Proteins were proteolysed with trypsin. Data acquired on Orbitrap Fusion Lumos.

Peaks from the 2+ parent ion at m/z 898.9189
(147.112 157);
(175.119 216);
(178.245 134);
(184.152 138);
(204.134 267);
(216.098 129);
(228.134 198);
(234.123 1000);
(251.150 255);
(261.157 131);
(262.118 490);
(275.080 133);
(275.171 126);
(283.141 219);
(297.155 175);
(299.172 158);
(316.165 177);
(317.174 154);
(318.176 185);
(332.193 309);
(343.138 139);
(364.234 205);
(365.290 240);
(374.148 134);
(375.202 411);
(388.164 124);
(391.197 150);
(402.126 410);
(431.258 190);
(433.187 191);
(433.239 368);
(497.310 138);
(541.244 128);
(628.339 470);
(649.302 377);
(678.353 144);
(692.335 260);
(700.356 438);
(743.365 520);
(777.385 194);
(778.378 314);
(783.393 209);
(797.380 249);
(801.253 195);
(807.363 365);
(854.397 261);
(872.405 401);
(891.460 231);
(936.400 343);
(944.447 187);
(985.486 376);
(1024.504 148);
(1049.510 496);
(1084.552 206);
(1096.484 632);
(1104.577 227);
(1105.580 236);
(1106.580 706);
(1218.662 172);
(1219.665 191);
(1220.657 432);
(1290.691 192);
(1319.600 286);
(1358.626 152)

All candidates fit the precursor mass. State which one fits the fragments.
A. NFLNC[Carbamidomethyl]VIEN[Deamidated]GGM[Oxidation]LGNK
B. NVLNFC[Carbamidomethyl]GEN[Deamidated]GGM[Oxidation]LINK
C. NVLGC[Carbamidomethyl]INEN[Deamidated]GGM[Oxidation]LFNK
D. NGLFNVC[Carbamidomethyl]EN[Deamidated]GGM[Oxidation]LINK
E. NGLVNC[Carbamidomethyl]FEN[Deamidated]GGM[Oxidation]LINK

Answer: A

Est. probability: 99%
Fragment assignments: 147.11 (y1), 261.16 (y2), 318.18 (y3), 431.26 (y4), 692.34 (y7), 807.36 (y8), 936.40 (y9), 262.12 (b2), 375.20 (b3), 628.34 (y7-64), 743.37 (y8-64), 872.41 (y9-64), 985.49 (y10-64), 1358.63 (y13-64), 234.12 (a2), 374.15 (int(NC[Carbamidomethyl]V)), 388.16 (int(LNC[Carbamidomethyl]))